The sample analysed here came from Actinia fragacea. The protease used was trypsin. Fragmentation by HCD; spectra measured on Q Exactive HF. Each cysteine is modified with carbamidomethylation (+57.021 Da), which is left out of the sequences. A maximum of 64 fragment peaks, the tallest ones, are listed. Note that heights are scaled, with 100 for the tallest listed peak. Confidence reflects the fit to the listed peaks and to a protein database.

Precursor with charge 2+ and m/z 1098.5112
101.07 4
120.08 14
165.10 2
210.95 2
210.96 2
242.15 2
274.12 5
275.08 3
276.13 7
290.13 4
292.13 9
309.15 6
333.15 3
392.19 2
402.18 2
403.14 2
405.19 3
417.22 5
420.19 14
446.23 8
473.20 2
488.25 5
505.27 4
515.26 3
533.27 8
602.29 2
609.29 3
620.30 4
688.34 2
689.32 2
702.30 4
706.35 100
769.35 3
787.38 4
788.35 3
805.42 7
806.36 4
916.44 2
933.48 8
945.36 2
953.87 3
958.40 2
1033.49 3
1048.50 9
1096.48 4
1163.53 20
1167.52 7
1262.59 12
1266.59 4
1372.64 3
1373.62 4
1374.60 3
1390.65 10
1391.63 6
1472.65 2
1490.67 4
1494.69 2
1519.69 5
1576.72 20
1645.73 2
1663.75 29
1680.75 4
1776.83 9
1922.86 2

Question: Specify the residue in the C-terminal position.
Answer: S = serine.

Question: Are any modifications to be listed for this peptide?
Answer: None to report.

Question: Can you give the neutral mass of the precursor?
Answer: 2195.008 Da, which is the difference m/z − 1.00728 multiplied by 2.

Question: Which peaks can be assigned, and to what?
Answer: y3 +PSS 290.13; y4 +R 446.23; y5 +Y 609.29; y6 +P 706.35; y7 +V 805.42; y8 +Q 933.48; y9 +D 1048.50; y10 +D 1163.53; y11 +V 1262.59; y12 +Q 1390.65; y13 +E 1519.69; y14 +G 1576.72; y15 +S 1663.75; y16 +L 1776.83; b3 +SGF 292.13; b4 +Q 420.19; b5 +L 533.27; b6 +S 620.30; b8 +GE 806.36; b10 +QV 1033.49; b14 1490.67; y6-H2O 688.34; y6-NH3 689.32; y8-NH3 916.44; y12-H2O 1372.64; y12-NH3 1373.62; y15-H2O 1645.73; b3-H2O 274.12; b4-H2O 402.18; b5-H2O 515.26; b6-H2O 602.29; b8-H2O 788.35; b14-H2O 1472.65; a4 392.19; a5 505.27; int QL 242.15; int FQ 276.13; int GFQ 333.15; int PYR 417.22; int QVPY 488.25; imm(Q) 101.07; imm(F) 120.08

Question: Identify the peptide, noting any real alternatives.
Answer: {"SGFQLSGEQVDDQVPYRPSS": 0.99}

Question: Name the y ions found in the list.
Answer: y3, y4, y5, y6, y7, y8, y9, y10, y11, y12, y13, y14, y15 and y16.

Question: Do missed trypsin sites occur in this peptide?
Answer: There are none.

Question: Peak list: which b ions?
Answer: b3, b4, b5, b6, b8, b10 and b14.

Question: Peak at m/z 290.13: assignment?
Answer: At m/z 290.13: y3, corresponding to the last 3 residues (PSS), charge 1+.